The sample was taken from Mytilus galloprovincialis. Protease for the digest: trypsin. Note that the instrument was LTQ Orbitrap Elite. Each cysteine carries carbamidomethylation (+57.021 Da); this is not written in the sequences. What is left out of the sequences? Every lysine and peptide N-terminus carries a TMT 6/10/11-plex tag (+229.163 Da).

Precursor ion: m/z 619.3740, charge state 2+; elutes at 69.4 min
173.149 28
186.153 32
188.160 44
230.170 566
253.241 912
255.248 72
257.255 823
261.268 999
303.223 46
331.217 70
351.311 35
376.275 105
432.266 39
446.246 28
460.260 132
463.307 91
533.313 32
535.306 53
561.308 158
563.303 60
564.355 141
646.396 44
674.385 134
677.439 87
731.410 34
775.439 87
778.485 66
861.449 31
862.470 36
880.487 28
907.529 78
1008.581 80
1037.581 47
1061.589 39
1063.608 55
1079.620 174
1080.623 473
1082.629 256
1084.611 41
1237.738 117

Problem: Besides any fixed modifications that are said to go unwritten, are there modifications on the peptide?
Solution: No.

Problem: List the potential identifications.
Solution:
* TETLTSK, probability 99%

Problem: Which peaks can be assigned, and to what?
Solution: 230.170 (intact tag), 561.308 (b3), 564.355 (y3), 674.385 (b4), 460.260 (b2), 1237.738 (parent), 376.275 (y1), 463.307 (y2), 775.439 (b5), 677.439 (y4), 907.529 (y6), 331.217 (b1), 778.485 (y5), 303.223 (a1), 646.396 (a4), 432.266 (a2), 862.470 (b6), 533.313 (a3)